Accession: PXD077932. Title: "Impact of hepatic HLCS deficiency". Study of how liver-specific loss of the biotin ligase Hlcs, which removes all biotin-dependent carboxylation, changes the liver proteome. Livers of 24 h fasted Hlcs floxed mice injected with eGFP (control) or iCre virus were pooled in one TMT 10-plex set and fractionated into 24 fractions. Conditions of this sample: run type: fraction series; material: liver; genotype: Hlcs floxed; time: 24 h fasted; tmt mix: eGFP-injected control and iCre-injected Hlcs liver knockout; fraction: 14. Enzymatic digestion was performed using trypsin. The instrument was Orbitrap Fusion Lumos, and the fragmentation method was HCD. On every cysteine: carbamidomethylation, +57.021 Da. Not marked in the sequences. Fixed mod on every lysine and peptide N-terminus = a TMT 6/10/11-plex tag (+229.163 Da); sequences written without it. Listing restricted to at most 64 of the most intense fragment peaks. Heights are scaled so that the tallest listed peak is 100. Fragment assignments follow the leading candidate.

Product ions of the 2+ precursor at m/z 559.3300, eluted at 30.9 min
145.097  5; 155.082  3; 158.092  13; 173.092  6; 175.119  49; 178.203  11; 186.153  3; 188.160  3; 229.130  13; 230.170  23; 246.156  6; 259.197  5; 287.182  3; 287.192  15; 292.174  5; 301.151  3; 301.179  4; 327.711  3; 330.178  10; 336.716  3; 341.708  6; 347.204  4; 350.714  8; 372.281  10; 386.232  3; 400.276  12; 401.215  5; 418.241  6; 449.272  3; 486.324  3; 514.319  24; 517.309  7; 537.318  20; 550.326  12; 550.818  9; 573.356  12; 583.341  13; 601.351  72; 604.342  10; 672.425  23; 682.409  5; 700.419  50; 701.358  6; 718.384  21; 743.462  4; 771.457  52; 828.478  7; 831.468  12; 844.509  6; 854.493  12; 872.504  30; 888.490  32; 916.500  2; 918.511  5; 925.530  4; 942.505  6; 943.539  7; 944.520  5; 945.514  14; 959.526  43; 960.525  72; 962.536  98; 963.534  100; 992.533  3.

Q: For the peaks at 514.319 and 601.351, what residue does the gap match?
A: The spacing of 87.032 matches serine (S), whose residue mass is 87.032.

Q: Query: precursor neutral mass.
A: In daltons, 1116.645, from (m/z − 1.00728) × 2.

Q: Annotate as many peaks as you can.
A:
601.351: b4
771.457: b6
700.419: b5
175.119: y1
872.504: b7
514.319: b3
230.170: cleaved tag
672.425: a5
718.384: y7
287.192: b1
158.092: y1-NH3
229.130: y2-NH3
583.341: b4-H2O
550.326: parent-H2O 2+
400.276: b2
573.356: a4
854.493: b7-H2O
831.468: y8
372.281: a2
604.342: y6
330.178: y3-NH3
550.818: parent-NH3 2+
943.539: b8
517.309: y5
246.156: y2
844.509: a7
173.092: int(AT)
701.358: y7-NH3
418.241: y4
401.215: y4-NH3
145.097: int(AT-CO)
682.409: b5-H2O
259.197: a1
347.204: y3
743.462: a6
925.530: b8-H2O
155.082: int(AT-H2O)
486.324: a3
301.151: int(NSV)

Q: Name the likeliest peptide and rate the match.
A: GLNSVATAR
Posterior probability: 99%